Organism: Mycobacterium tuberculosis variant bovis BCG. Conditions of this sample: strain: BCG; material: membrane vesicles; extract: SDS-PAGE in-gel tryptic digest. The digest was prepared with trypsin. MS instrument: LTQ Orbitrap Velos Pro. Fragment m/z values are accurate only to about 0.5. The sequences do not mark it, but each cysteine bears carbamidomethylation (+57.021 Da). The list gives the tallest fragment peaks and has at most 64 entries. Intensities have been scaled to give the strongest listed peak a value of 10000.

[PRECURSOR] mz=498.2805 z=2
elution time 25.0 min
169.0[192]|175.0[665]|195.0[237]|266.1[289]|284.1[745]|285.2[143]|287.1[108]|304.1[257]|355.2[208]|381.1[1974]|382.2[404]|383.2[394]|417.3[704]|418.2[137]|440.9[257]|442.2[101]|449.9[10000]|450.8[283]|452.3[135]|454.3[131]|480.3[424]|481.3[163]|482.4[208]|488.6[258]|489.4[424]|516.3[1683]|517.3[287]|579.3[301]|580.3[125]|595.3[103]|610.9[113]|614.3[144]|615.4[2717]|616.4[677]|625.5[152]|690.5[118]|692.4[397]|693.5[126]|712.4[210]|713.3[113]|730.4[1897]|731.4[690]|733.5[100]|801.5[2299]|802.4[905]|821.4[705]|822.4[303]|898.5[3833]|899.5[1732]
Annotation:
- y8^2, 449.9
- y8, 898.5
- y5, 615.4
- y7, 801.5
- b4, 381.1
- y6, 730.4
- y8 iso1, 899.5
- y4, 516.3
- y7 iso1, 802.4
- b8, 821.4
- y3, 417.3
- y6 iso1, 731.4
- y5 iso1, 616.4
- y1, 175.0
- b5, 480.3
- precursor-18^2, 489.4
- b4 iso1, 382.2
- b7, 692.4
- b8 iso1, 822.4
- b6, 579.3
- b3, 266.1
- y4 iso1, 517.3
- y2, 304.1
- b2, 195.0
- y6-18, 712.4
- b5 iso1, 481.3
- y3 iso1, 418.2
- b7 iso1, 693.5
- b6 iso1, 580.3
Top candidate: PPADVVIER
Est. probability: 99%
Modified residues: none | Mass error: +1.7 ppm | Bonds covered: 8 of 8 | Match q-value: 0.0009 | Protein's organism: Mycobacterium tuberculosis